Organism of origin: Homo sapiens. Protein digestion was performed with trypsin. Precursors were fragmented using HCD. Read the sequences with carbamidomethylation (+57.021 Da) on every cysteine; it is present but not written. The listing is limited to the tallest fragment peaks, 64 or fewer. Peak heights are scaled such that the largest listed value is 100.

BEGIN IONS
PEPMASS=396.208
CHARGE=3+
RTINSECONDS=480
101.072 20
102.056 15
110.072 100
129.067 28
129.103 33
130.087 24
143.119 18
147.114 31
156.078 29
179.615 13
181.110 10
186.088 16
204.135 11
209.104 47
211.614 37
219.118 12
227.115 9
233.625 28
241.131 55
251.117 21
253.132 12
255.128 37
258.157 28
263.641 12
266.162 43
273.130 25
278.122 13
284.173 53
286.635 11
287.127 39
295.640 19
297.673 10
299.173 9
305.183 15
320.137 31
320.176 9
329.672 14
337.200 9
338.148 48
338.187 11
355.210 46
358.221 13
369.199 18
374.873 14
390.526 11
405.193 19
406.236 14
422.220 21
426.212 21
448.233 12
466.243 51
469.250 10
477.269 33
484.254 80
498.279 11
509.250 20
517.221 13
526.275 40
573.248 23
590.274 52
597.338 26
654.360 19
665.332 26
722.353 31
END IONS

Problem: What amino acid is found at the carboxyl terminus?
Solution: Lysine, symbol K.

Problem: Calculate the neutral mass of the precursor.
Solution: (m/z − 1.00728) × 3 = 1185.602 Da.

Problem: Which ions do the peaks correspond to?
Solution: 110.072 [immonium H] | 484.254 [y(4)] | 241.131 [b(2)-NH3] | 284.173 [y(2)] | 590.274 [b(5)] | 466.243 [y(4)-H2O] | 338.148 [int. EAH] | 209.104 [int. AH] | 355.210 [y(3)] | 266.162 [y(2)-H2O] | 526.275 [b(5)-CH4SO] | 287.127 [b(5)-NH3++] | 129.103 [y(1)-H2O] | 147.114 [y(1)] | 320.137 [int. EAH-H2O] | 233.625 [y(4)-H2O++] | 258.157 [b(2)] | 597.338 [y(5)] | 130.087 [y(1)-NH3] | 573.248 [b(5)-NH3] | 101.072 [immonium Q] | 654.360 [y(6)] | 295.640 [b(5)++] | 405.193 [b(3)] | 102.056 [immonium E] | 374.873 [precursor-CH4SO+++] | 338.187 [y(3)-NH3] | 286.635 [b(5)-H2O++] | 469.250 [b(4)-CH4SO] | 181.110 [int. AH-CO] | 337.200 [y(3)-H2O] | 299.173 [y(5)++]

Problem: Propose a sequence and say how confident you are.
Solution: TRM[+15.9949]QGLEAHK, 0.99
Probably co-isolated: AGGMATTGK, charge 2, m/z 397.20; its peaks: 129.067 [b(2)] | 186.088 [b(3)] | 204.135 [y(2)] | 305.183 [y(3)] | 477.269 [y(5)] | 665.332 [y(7)] | 722.353 [y(8)]